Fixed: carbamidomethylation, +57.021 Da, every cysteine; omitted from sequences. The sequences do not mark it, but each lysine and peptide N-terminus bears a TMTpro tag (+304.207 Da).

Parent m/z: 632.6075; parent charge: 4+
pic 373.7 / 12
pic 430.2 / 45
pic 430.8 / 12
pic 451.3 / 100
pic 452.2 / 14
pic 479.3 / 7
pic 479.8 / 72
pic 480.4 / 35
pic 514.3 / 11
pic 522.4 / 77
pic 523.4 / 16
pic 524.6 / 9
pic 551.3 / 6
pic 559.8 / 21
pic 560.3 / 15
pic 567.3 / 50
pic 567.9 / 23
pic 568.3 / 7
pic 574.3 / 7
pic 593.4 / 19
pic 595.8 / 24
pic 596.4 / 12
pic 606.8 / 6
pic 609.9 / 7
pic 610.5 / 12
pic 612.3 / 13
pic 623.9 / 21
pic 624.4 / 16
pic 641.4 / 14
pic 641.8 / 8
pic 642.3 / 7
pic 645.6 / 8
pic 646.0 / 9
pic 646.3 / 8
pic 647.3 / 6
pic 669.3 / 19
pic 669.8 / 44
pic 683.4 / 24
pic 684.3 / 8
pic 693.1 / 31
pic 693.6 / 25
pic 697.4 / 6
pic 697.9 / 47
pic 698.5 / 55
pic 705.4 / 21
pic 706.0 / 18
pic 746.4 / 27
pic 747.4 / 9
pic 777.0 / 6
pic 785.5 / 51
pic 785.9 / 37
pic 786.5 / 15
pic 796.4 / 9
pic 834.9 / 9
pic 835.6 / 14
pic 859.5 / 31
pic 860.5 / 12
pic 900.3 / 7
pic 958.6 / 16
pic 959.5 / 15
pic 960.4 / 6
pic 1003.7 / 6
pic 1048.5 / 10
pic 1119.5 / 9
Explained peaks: 451.3 y1, 522.4 y2, 593.4 y3, 567.3 y9++, 623.9 y10++, 705.4 y11++, 785.5 y12++, 834.9 y13++, 746.4 b4, 859.5 b5, 958.6 b6, 479.8 b6++, 697.9 b9++, 1003.7 b16++, 514.3 b2-H2O, 452.2 y1 iso1, 523.4 y2 iso1, 747.4 b4 iso1, 860.5 b5 iso1
Top hit: QVDVLVCYLPVGSEAAAK
Confidence: 0.99
Not ruled out: nothing close
Calculated mass: 2526.4013 Da; Error: -0.2 ppm; Matched intensity: 46%; Bond coverage: 9 of 17; Protein match: Inositol-1-phosphate synthase (KY5_4044, A0A291QBR0); Taxon: Streptomyces formicae; Measured neutral mass: 2526.401 Da

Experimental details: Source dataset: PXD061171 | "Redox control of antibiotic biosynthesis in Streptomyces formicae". This one is from Streptomyces formicae. Proteolysis was carried out with trypsin. Setup: Orbitrap Eclipse, CID. Low-resolution MS/MS; allow 0.5 m/z on fragment masses.